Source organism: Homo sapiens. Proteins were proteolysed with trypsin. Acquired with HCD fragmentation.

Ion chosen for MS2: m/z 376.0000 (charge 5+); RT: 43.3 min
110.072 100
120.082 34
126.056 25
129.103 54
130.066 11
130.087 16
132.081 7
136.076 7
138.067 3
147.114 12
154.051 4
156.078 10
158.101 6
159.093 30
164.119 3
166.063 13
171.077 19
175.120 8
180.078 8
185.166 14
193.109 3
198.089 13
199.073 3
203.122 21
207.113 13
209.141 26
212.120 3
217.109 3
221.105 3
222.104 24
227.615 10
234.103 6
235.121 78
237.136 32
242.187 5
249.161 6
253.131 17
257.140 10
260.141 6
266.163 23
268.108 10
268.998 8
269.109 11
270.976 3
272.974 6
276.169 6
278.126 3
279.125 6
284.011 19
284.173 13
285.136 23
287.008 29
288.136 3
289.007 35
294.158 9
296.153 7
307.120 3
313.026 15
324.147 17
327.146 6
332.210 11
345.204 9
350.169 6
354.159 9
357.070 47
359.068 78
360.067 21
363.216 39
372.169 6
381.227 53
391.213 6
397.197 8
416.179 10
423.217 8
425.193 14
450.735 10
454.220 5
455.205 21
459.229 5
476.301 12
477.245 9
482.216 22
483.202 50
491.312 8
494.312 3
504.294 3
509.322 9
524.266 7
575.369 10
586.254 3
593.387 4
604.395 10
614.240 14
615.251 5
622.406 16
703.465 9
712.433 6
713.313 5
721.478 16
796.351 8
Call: Q[Deamidated]SFHMVTWHVLKPHK (85%)
Modifications: deamidation on Q1; Molecular formula: C88H130N24O20S; Error: +1.2 ppm; Explained intensity: 37%; Organism: Homo sapiens; Residues the ladder does not order: Q1-H9
Peak annotations: H immonium 110.072; F immonium 120.082; y1-H2O 129.103; y1-NH3 130.087; y1 147.114; W immonium 159.093; b2-H2O 199.073; y2-H2O 266.163; y2 284.173; int. SFH-H2O 354.159; y3-H2O 363.216; int. SFH 372.169; y3 381.227; int. FHM 416.179; int. WHV 423.217; int. TWH 425.193; int. LKPH 476.301; b4-H2O 483.202; y4-H2O 491.312; y4 509.322; int. VTWH 524.266; b5-H2O 614.240; y5 622.406; b6-H2O 713.313; y6 721.478